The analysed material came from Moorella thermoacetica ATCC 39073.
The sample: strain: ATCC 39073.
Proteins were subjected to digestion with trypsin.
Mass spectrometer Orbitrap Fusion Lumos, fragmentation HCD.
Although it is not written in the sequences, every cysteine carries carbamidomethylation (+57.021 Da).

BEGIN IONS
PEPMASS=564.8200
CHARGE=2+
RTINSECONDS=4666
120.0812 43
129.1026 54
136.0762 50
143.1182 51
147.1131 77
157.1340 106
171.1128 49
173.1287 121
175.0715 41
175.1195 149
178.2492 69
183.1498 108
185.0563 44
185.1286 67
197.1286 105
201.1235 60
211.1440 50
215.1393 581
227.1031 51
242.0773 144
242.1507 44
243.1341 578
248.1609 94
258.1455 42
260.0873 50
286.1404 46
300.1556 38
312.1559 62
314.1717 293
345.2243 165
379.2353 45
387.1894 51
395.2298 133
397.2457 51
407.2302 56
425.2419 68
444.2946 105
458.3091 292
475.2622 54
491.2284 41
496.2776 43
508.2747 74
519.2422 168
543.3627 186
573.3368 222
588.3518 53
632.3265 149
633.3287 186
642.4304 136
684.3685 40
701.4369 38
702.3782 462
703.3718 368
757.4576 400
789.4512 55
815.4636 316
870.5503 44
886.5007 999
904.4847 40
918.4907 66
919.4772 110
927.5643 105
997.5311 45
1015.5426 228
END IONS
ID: LEALEDLGIR, confident
Modified residues: none | Elemental formula: C49H85N13O17 | Calculated mass: 1127.6186 Da | Error: +6.0 ppm | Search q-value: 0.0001 | Order taken from the database: G8-I9
Assigned peaks: 143.1182 -> int. LG-CO, 157.1340 -> int. AL-CO, 171.1128 -> int. LG, 175.1195 -> y1, 185.1286 -> int. AL, 215.1393 -> a2, 243.1341 -> b2, 286.1404 -> int. DLG, 314.1717 -> b3, 345.2243 -> y3, 458.3091 -> y4, 508.2747 -> y9++, 573.3368 -> y5, 684.3685 -> y6-H2O, 702.3782 -> y6, 815.4636 -> y7, 886.5007 -> y8, 997.5311 -> y9-H2O, 1015.5426 -> y9